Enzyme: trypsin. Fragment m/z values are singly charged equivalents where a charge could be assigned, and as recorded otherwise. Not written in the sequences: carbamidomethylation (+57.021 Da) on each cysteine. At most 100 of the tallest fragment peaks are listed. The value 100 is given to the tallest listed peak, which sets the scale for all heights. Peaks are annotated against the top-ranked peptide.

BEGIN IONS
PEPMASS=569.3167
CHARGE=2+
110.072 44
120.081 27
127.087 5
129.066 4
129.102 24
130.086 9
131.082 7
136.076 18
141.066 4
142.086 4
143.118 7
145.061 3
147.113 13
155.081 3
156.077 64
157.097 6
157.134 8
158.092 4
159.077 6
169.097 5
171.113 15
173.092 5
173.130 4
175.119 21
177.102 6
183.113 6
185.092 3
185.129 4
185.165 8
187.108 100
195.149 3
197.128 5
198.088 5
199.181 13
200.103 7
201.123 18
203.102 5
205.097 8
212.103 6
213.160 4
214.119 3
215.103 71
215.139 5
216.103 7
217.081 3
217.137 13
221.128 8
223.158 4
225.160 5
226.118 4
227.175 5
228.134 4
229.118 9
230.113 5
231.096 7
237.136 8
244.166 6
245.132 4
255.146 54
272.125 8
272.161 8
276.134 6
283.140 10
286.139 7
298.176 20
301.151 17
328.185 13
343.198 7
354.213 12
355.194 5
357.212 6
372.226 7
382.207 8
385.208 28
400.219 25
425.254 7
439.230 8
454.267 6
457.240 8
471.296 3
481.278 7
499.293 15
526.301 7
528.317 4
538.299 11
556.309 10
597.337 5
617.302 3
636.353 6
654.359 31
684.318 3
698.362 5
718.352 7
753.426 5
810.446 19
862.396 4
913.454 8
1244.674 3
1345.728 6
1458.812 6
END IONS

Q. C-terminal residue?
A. Histidine (H)

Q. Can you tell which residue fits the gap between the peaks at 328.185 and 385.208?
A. That is a gap of 57.023, so it matches glycine (G) (residue mass 57.021).

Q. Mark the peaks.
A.
m/z 156.077: y1 +H
m/z 255.146: y2 +V
m/z 354.213: y3 +V
m/z 425.254: y4 +A
m/z 526.301: y5 +T
m/z 597.337: y6 +A
m/z 654.359: y7 +G
m/z 753.426: y8 +V
m/z 810.446: y9 +G
m/z 215.103: b2 +DV
m/z 328.185: b3 +I
m/z 385.208: b4 +G
m/z 237.136: y2-H2O
m/z 636.353: y7-H2O
m/z 187.108: a2
m/z 357.212: a4
m/z 129.066: internal GA
m/z 129.102: internal GV-CO
m/z 143.118: internal IG-CO
m/z 155.081: internal AT-H2O
m/z 157.097: internal GV
m/z 171.113: internal IG
m/z 173.092: internal AT
m/z 185.165: internal VI-CO
m/z 212.103: internal GAT-H2O
m/z 213.160: internal VI
m/z 214.119: internal GVG
m/z 228.134: internal VGA
m/z 230.113: internal GAT
m/z 272.161: internal TAV
m/z 301.151: internal GATA
m/z 343.198: internal ATAV
m/z 110.072: imm(H)

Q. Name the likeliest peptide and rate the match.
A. DVIGVGATAVVH (99%)

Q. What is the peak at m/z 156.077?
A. For m/z 156.077, the assignment is y1: the last residue (H), charge 1+.

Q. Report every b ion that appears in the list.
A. b2, b3 and b4.

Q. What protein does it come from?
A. non-specific serine/threonine protein kinase (LOC118263307, A0A9R0E7Z0, Spodoptera frugiperda), residues 127 to 138; the same sequence is also encoded elsewhere (other genes: 4).